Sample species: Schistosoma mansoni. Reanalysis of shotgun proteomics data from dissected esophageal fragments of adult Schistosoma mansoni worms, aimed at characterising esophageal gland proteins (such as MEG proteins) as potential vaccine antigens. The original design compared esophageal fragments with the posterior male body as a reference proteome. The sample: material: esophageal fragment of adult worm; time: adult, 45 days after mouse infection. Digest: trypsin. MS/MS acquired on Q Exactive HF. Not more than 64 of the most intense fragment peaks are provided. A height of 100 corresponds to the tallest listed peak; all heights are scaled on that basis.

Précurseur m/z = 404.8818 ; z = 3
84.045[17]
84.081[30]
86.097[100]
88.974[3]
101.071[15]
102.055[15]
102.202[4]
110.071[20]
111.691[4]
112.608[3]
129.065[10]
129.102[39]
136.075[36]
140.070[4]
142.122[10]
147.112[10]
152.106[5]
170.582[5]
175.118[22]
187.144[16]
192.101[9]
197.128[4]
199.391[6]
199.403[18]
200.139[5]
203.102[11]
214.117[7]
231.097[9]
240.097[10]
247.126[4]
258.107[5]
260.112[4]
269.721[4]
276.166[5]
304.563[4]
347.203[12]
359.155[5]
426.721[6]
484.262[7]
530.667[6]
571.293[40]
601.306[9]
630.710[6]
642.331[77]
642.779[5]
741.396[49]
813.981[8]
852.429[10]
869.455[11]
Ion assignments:
ion	m/z
y1 +R	175.118
y2 +T	276.166
y3 +A	347.203
y4 +H	484.262
y5 +S	571.293
y6 +A	642.331
y7 +V	741.396
y8 +Q	869.455
y8-NH3	852.429
y8-NH3^2	426.721
b2-H2O	197.128
a2	187.144
internal TE-CO	203.102
internal TE	231.097
internal EQ-H2O	240.097
internal EQ	258.107
internal TEQ	359.155
immonium E-H2O	84.045
immonium L/I	86.097
immonium Q	101.071
immonium E	102.055
immonium H	110.071
Candidates:
  LTEQVASHATR (0.99)
Calculated monoisotopic mass: 1211.6258 Da
Precursor error: -1.9 ppm
Explained intensity: 65%
Bond coverage: 8 of 10
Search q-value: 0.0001
Observed mass: 1211.624 Da
Order not fixed by the main ion series: L1-E3